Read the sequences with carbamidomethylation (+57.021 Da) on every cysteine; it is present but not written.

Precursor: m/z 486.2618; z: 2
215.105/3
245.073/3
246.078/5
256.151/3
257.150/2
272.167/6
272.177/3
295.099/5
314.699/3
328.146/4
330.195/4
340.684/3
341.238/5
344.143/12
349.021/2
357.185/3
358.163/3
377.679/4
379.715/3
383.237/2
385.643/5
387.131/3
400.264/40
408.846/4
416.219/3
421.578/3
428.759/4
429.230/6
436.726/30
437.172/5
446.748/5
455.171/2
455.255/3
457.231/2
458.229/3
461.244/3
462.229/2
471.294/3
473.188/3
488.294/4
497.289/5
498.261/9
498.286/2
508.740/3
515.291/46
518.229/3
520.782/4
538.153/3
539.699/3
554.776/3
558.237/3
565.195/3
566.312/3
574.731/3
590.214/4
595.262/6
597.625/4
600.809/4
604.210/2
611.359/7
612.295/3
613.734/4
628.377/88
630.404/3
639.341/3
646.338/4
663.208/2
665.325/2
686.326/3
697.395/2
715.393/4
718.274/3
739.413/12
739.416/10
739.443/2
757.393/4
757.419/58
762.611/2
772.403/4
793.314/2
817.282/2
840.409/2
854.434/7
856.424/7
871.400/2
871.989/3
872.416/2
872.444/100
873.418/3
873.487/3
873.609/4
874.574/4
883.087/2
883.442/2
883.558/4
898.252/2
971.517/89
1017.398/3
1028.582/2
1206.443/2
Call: VDELDKPR
Conf.: high, 99%
Modified residues: none
Chemical formula: C41H70N12O15
Precursor mass error: +0.7 ppm
Share of listed intensity explained: 67%
Cleavages seen: 6 of 7
Organism: Schizosaccharomyces pombe
Order taken from the database: P7-R8
Interpreted peaks: y7 872.444, parent 971.517, y5 628.377, y6 757.419, y4 515.291, y3 400.264, y7^2 436.726, b3 344.143, y6-18 739.413, y4-17 498.261, y7-18 854.434, y5-17 611.359, a4 429.230, y2 272.167, y4-18 497.289, internal DELD 473.188, b2 215.105, internal DEL 358.163, y3-17 383.237, b4 457.231

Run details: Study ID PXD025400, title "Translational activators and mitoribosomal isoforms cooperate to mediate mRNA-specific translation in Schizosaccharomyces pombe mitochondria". The sample was obtained from Schizosaccharomyces pombe 927. Anti-cMyc immunoprecipitation from mitochondria (Mg2+), short SDS-PAGE migration, Coomassie staining, in-gel trypsin digestion; nanoElute C18 Aurora column 100 min gradient, timsTOF Pro PASEF DDA, m/z 100-1700. Sample conditions: material: mitochondria; extract: anti-cMyc immunoprecipitate. Enzyme used for proteolysis: trypsin. Instrument: timsTOF Pro.